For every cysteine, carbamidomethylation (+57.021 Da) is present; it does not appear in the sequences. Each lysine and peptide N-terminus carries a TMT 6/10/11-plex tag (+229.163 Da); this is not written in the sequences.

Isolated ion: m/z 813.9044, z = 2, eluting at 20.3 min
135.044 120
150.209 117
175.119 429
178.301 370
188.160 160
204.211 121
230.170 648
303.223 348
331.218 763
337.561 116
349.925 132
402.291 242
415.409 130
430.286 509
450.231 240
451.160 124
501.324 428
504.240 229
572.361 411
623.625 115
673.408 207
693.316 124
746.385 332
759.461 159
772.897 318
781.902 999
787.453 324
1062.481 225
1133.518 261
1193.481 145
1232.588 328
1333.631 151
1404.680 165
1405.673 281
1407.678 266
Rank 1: TVAATNM[+15.9949]NETSSR (high)
Modifications: oxidation on M7; Elemental formula: C61[13C]4H112N19[15N]O26S; Error: +3.7 ppm; Matched intensity: 66%; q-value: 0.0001; Stretches of unproven order: N8-E9, T10-S12
Fragment annotation: 175.119 (y1+), 230.170 (tag ion), 303.223 (a1+), 331.218 (b1+), 402.291 (a2+), 430.286 (b2+), 450.231 (y4+), 501.324 (b3+), 572.361 (b4+), 673.408 (b5+), 693.316 (y6+), 759.461 (a6+), 781.902 (p-CH4SO++), 787.453 (b6+), 1062.481 (y10-CH4SO+), 1133.518 (y11-CH4SO+), 1232.588 (y12-CH4SO+)

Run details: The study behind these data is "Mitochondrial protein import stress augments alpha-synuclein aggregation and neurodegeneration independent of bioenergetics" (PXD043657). In terms of species, the sample is from Mus musculus. The protein sample was treated with trypsin for digestion. Instrument used: Orbitrap Fusion Lumos.